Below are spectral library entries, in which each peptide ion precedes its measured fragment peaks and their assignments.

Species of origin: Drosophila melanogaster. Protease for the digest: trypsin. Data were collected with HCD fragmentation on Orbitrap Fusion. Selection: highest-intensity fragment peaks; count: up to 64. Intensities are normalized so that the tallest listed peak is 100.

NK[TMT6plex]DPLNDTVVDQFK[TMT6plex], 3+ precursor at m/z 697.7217
116.0706 4
120.0808 5 imm. F
171.1489 4
173.1280 8
183.1489 28 int PL-28
185.0918 5 int DP-28
211.1438 14 int PL
212.0667 5
213.0869 5 int DP
217.0813 7 int DT
227.9647 8
230.0768 18 int ND
230.1694 52 intact tag
231.1126 4
236.6574 7 b2^2+
244.0924 7 int DQ
294.1714 5 b3^2+
296.0879 4
298.1395 6
313.1137 18 int NDT-18
313.2431 4
317.1998 5
325.1869 12 int PLN
326.1709 5 int DPL
330.2700 5
331.1242 6 int NDT
342.6974 13 b4^2+
376.2754 60 y1
385.2419 5
386.2606 5
399.2402 4 b5^2+
440.2135 12 int DPLN
444.3131 4 a2
456.2616 6 b6^2+
472.3081 30 b2
473.2921 6 int K[TMT6plex]D
483.2775 4
505.2635 4 b7-17^2+
506.2240 5
513.7742 4 b7^2+
514.2756 5 b7^2+ iso1
523.2512 4
523.3442 56 y2
546.7808 9
555.2927 6 b8-18^2+
555.7907 9 b8-17^2+
564.2986 7 b8^2+
569.3252 5 b3-18
570.3090 4 b3-17
587.3350 100 b3
598.3398 13
633.3932 4 y3-18
634.3757 23 y3-17
651.4024 39 y3
684.3880 7 b4
686.4037 6
766.4291 48 y4
769.4827 10
797.4725 25 b5
865.4972 44 y5
911.5129 7 b6
964.5654 9 y6
1026.5387 7 b7
1181.6428 4
Chance of being right: 99%

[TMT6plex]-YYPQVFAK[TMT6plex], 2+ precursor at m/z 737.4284
110.0712 20
110.3544 4
116.6205 3
120.0808 7 imm. F
136.0755 9 imm. Y
154.0650 5
158.0827 4
173.1490 4
175.1188 4
176.1590 8
183.1493 5
186.1531 7
188.1595 9
212.4941 5
226.1184 17
227.9553 6
227.9641 10
230.1697 100 intact tag
264.5638 4
273.8216 4
278.2030 4
290.2805 4
322.1392 4
325.1866 14 int PQV
365.2218 4
365.2375 22 a1
376.2749 29 y1
392.4415 4
393.2332 47 b1
436.2543 4
447.3129 16 y2
473.3309 4
498.2860 4
522.9382 5
528.3030 7 a2
529.3030 9
544.2907 4
556.2965 28 b2
594.3795 17 y3
654.3531 4
693.4509 9 y4
754.4161 6
761.4351 5
781.4053 11 b4
821.4998 5 y5
834.3777 4
853.4827 8
880.4791 5 b5
881.4833 6 b5 iso1
909.5584 4
918.5647 18 y6
919.5615 30
1028.5470 5
1032.2477 4
1067.4294 6
1081.6288 4 y7
1082.6262 10
1114.0404 4
1269.0416 4
1316.7218 14
1319.7485 6
1319.8937 5
1320.7240 5
Chance of being right: 99%

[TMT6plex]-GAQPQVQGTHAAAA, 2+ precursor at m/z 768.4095
110.0711 100 imm. H
110.0742 6
115.0864 4
120.0805 40
136.0754 6
138.0545 4
143.0810 5 y2-18
145.0491 4
155.0813 4
175.1184 15
181.1079 7 int HA-28
209.1026 11 int HA
226.1180 13 int QP
227.9603 13
230.1692 25 intact tag
242.6393 5
262.1293 6
265.1497 6
269.1236 5
296.1349 5 int GTH
300.6868 8
330.2329 11 a2
338.6843 4
347.1663 5
356.2020 12
358.2275 17 b2
376.2750 7
405.7367 11
415.2499 6
453.2443 4 int QPQV
458.2911 11 a3
486.2865 55 b3
495.2319 4
498.2774 8
501.2968 6
529.2925 45
594.3286 8
603.3320 19
605.3014 4
608.3240 10 b10-18^2+
617.3298 28 b10^2+
638.8501 4
648.3652 13
652.8484 8 b11^2+
676.3598 9
683.4010 7 a5
688.3694 8 b12^2+
711.3974 40 b5
733.3817 42
782.4709 10 a6
810.4655 31 b6
938.5260 14 b7
989.9821 8
995.5452 17 b8
1036.4829 4
1052.5657 6
1068.5969 8 a9
1078.5826 15 b9-18
1096.5922 37 b9
1130.5200 4
1131.5071 6
1148.5237 15
1149.5294 20
1378.7009 7
Chance of being right: 99%

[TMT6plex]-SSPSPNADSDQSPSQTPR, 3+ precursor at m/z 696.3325
115.0864 3
157.0603 3
157.0969 6 int SP-28
167.0812 6 int SP-18
171.0760 3
175.0712 4 int DS-28
175.1186 8 y1
184.1078 5 int PN-28
185.0918 7 int SP
187.0712 3 int AD
198.0867 3 int QS-18
199.0711 3
203.0658 6 int DS
212.1026 30 int PN
213.0865 3
216.0977 4 int QS
230.1697 8 intact tag
237.1493 3
238.1180 4
244.0924 4 int DQ
255.1447 12 y2-17
272.1712 18 y2
283.1394 7 int PNA
295.1397 4 int QSP-18
309.1555 3
313.1498 4 int QSP
317.2018 11 b1
320.1862 3
329.1925 3
331.1245 3 int SDQ
343.1858 6 y6^2+
373.2191 9 y3
376.2389 5 a2
381.1396 6
386.2234 4 b2-18
396.1873 3 int PSPN
398.1661 12 int PNAD
404.2336 27 b2
414.1974 4 int PSQT
435.7293 4
501.2779 5
560.3233 26 a4
570.3077 20 b4-18
588.3177 100 b4
600.2241 3 int PNADSD
641.3344 4
667.3523 4
668.3348 4 y6-17
685.3616 50
771.4206 4 a6
772.3922 30 y7
799.4131 15 b6
842.4571 3 a7
870.4494 6 b7
882.4434 3 y8-18
883.4272 9 y8-17
900.4520 14 y8
985.4771 8 b8
1015.4794 6 y9
1102.5101 8 y10
1187.5360 4 b10
1188.5386 6
1217.5372 4 y11
1218.5414 5 y11 iso1
Chance of being right: 99%